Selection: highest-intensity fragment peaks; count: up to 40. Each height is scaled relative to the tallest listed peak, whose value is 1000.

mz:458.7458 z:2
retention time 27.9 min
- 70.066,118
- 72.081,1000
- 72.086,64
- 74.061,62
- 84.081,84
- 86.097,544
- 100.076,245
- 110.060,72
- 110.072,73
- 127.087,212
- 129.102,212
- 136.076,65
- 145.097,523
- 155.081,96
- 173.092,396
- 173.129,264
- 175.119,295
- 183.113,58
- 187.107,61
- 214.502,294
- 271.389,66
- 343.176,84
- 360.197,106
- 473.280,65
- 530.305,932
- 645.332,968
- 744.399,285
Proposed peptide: ATVDGINAR (0.99)
Chemical formula: C37H65N13O14
Explained intensity: 74%
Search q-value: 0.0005
Protein: Cystatin domain-containing protein (DPMN_095017, A0A9D4L8G9)
Position in protein: 310-318
Taxon: Dreissena polymorpha
Stretches of unproven order: A1-T2, N7-A8
Assignments:
72.081	imm. V
74.061	imm. T
86.097	imm. L/I
145.097	a2+
155.081	b2-H2O+
173.092	b2+
175.119	y1+
343.176	y3-NH3+
360.197	y3+
473.280	y4+
530.305	y5+
645.332	y6+
744.399	y7+

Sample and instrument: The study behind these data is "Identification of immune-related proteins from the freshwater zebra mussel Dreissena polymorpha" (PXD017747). The sample analysed here came from Dreissena polymorpha. The digestion used trypsin. The experiment used Q Exactive HF as its mass spectrometer.